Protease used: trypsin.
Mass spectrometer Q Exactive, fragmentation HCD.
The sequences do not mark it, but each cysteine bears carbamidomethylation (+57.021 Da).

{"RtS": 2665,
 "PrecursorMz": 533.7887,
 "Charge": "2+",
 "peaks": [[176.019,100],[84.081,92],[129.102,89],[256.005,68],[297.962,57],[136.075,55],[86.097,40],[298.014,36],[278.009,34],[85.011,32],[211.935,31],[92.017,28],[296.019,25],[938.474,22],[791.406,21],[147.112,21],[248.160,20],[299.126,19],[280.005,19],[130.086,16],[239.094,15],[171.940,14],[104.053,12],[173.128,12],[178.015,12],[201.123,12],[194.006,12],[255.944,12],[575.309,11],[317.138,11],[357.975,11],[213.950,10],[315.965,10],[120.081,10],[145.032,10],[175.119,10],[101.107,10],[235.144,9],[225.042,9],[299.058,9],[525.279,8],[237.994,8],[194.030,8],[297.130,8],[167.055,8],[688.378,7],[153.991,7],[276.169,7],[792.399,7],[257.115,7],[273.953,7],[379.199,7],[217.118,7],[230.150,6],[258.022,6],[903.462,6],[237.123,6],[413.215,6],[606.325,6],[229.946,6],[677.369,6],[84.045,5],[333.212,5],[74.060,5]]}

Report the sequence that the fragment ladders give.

Precursor m/z = 533.7887, charge = 2+, neutral mass = 1065.563 Da.

Start at 19.018 (water plus a proton) and follow the y series from the C-terminus:
y1 147.112: +128.094 = K
y2 248.160: +101.048 = T
y3 379.199: +131.039 = M
y5 606.325: +227.126 = possibly A + R, or L/I + N, or Q + V (order not shown)
y6 677.369: +71.044 = A
y7 791.406: +114.037 = N
y8 938.474: +147.068 = F
Step from the final y ion to the whole peptide (MH+): 128.10 = K

b fragments, read from the N-terminus, starting with one proton (1.007):
b2 276.169: +275.162 = possibly F + K (order not shown)
b(n) 688.378: +412.209 = residues left unassigned
Step from the last b ion to MH+ less water: 360.18 = residues left unassigned

The steps fix KFNA{227.126}MTK, where a mass stands for residues that they leave open.

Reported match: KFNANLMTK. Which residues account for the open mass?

NL weighs 227.127, for the gap of 227.126.
Its calculated mass is 1065.564 Da, and the precursor gives 1065.563.

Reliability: near certain
Peak labels:
84.08 → Imm-K-NH3
129.10 → y1-H2O
86.10 → Imm-L/I
938.47 → y8
791.41 → y7
147.11 → y1
248.16 → y2
130.09 → y1-NH3
104.05 → Imm-M
120.08 → Imm-F
101.11 → a1
525.28 → precursor-NH3^2
688.38 → b6
276.17 → b2
379.20 → y3
230.15 → y2-H2O
606.33 → y5
677.37 → y6
74.06 → Imm-T